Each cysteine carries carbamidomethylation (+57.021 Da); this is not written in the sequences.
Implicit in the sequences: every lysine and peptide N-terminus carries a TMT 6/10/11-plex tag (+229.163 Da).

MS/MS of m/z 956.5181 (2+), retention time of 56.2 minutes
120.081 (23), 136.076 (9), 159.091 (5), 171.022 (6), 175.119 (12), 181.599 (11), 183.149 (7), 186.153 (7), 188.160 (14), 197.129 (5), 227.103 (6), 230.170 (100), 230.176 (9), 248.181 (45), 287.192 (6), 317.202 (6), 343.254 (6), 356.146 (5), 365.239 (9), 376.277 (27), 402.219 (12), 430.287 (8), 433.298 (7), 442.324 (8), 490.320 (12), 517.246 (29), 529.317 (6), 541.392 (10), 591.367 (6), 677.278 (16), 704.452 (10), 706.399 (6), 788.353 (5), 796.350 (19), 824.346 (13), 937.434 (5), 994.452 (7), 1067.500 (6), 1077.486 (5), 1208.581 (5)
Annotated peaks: 376.277 = y(1); 433.298 = y(2); 490.320 = y(3); 591.367 = y(4); 704.452 = y(5); 287.192 = b(1); 402.219 = b(2); 517.246 = b(3); 677.278 = b(4); 824.346 = b(5); 937.434 = b(6); 994.452 = b(7); 1208.581 = b(9); 1077.486 = b(8)-H2O; 796.350 = a(5); 120.081 = imm. F; 230.170 = whole tag
Match: GDDCFLGTLLTGGK
Confidence in the match: 0.99
Modified residues: only the fixed ones
Formula: C78[13C]8H140N18[15N]2O26S
Calculated monoisotopic mass: 1911.0177 Da
Error: +2.0 ppm
Bonds covered: 12 of 13
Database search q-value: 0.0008
Organism: Rattus norvegicus
Stretches of unproven order: T8-L9

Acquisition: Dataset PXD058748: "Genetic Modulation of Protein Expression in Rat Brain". The specimen is from Rattus norvegicus. Conditions of this sample: material: whole brain. Proteins were proteolysed with trypsin. For these measurements the instrument was Orbitrap Fusion and fragmentation was done by HCD.